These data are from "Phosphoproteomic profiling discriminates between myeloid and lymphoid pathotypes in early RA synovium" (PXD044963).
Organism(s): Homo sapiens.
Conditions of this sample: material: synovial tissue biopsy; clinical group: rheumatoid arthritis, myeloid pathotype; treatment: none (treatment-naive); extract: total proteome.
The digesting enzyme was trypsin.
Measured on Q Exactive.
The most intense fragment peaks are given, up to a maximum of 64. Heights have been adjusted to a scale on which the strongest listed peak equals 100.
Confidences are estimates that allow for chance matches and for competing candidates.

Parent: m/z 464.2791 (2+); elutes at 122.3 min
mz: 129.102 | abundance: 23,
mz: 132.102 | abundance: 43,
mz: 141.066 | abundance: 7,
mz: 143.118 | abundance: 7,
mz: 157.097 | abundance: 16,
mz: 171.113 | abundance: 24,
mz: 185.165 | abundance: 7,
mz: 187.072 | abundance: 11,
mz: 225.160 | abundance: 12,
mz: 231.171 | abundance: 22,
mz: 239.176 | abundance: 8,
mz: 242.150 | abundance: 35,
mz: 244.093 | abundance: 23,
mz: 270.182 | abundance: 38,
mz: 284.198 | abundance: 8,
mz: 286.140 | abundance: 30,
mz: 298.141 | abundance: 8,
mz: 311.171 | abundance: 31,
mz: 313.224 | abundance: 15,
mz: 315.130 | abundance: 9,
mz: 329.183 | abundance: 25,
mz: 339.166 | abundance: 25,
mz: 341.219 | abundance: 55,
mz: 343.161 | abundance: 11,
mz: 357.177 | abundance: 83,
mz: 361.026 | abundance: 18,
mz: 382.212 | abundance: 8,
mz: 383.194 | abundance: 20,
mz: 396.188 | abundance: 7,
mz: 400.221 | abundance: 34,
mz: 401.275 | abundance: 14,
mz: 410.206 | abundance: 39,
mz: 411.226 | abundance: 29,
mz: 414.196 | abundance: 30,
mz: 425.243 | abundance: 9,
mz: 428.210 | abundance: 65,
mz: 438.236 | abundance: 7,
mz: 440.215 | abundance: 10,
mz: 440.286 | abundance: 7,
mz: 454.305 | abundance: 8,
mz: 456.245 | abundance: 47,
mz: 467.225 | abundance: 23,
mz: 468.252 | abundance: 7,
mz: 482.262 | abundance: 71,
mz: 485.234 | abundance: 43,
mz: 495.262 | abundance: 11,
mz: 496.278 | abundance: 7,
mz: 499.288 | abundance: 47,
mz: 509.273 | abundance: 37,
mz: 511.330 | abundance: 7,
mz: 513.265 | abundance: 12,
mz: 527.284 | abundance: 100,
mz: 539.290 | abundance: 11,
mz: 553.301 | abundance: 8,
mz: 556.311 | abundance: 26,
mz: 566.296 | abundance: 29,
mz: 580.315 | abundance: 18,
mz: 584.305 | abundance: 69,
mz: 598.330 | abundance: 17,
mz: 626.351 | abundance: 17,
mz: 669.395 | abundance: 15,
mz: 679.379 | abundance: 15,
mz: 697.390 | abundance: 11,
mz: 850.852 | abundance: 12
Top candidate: ADGLAVIGVL
Certainty: 99%
Mods: none; Elemental formula: C42H74N10O13; Calculated mass: 926.5437 Da; Mass error: -0.0 ppm; Source protein: Carbonic anhydrase 1 (CA1, P00915); Position in protein: 139-148; Neutral mass: 926.544 Da; Peptide ends: one end was not made by the enzyme; Stretches of unproven order: A1-D2, I7-G8
Annotated peaks: 132.102: y1 +L, 231.171: y2 +V, 401.275: y4 +IG, 187.072: b2 +AD, 244.093: b3 +G, 357.177: b4 +L, 428.210: b5 +A, 527.284: b6 +V, 697.390: b8 +IG, 270.182: y3-H2O, 339.166: b4-H2O, 410.206: b5-H2O, 509.273: b6-H2O, 679.379: b8-H2O, 329.183: a4, 400.221: a5, 499.288: a6, 669.395: a8, 242.150: internal GLA, 284.198: internal LAV, 286.140: internal DGL, 341.219: internal GLAV